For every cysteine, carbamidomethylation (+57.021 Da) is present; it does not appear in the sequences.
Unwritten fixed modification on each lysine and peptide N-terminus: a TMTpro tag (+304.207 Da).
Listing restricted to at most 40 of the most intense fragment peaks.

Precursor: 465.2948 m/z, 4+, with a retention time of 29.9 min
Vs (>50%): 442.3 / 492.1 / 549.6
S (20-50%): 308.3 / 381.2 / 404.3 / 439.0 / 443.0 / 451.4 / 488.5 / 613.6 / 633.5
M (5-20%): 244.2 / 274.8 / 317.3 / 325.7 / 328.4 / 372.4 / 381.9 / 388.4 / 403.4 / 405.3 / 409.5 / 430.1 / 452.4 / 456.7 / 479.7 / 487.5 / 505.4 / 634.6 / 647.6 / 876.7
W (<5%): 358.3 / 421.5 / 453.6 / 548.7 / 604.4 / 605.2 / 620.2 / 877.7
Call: VTQQDVKK, probability 99%
Mods: only the fixed ones
Elemental formula: C64[13C]21H147N15[15N]6O23
Explained intensity: 75%
Source protein: Radixin (RDX, P35241)
Location: 65-72
Neutral mass: 1857.150 Da
Explained peaks: b3^2 317.3, b4-H2O^2 372.4, b4^2 381.2, b1 404.3, b1 M+1 405.3, y5^3 409.5, b5-H2O^2 430.1, b5^2 439.0, y2^2 442.3, y1 451.4, y1 M+1 452.4, b2-H2O 487.5, b6^2 488.5, y3^2 492.1, b2 505.4, y4^2 549.6, y5^2 613.6, b3 633.5, b3 M+1 634.6, b5 876.7, b5 M+1 877.7

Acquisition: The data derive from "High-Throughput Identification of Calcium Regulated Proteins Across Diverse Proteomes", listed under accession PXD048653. The sample was prepared from Homo sapiens. Recorded for this sample: strain: HEK293T; material: cell lysate, soluble fraction after heating; treatment: thermal gradient 42-62 °C (PISA). Digestion of the proteins employed trypsin. Instrument: Orbitrap Eclipse, CID. Fragment tolerance: 0.5 m/z.